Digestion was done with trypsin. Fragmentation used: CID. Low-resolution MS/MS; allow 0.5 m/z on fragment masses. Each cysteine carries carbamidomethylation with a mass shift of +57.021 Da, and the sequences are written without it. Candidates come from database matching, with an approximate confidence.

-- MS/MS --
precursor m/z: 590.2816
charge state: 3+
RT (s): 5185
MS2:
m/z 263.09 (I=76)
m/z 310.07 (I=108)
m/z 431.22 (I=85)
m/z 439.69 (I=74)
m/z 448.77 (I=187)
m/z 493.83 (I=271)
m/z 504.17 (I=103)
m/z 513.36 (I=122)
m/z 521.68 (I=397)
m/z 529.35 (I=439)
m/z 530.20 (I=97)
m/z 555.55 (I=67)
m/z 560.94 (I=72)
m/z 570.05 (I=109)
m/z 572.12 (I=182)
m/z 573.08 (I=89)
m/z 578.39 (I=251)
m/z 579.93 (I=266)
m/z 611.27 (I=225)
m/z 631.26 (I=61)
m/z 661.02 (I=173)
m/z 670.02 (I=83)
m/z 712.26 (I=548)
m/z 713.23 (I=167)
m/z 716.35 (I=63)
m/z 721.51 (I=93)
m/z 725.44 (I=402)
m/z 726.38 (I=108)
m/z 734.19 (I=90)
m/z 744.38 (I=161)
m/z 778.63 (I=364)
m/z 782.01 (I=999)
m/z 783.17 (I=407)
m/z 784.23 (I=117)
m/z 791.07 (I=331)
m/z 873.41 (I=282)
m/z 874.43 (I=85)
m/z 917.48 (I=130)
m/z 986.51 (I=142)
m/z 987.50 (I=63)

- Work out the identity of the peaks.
  310.07 y2 +YK, 611.27 y5 +DAD, 712.26 y6 +T, 448.77 y8^2+ +IA, 513.36 y9^2+ +E, 570.05 y10^2+ +L, 670.02 y12^2+ +EA, 734.19 y13^2+ +E, 791.07 y14^2+ +L, 431.22 b4, 631.26 b6 +EA, 744.38 b7 +L, 873.41 b8 +E, 986.51 b9 +I, 493.83 b9^2+, 529.35 b10^2+ +A, 579.93 b11^2+ +T, 439.69 y8-H2O^2+, 560.94 y10-H2O^2+, 661.02 y12-H2O^2+, 725.44 y13-H2O^2+, 782.01 y14-H2O^2+, 721.51 b14-H2O^2+, 716.35 a7, 713.23 y6 13C, 874.43 b8 13C, 987.50 b9 13C

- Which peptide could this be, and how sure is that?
  GMLEEALEIATDADYK
Posterior probability: 0.99

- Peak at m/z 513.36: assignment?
  The m/z 513.36 peak is y9^2+, meaning the last 9 residues (EIATDADYK), charge 2+.

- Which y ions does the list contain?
  y2, y5, y6, y8, y9, y10, y12, y13 and y14.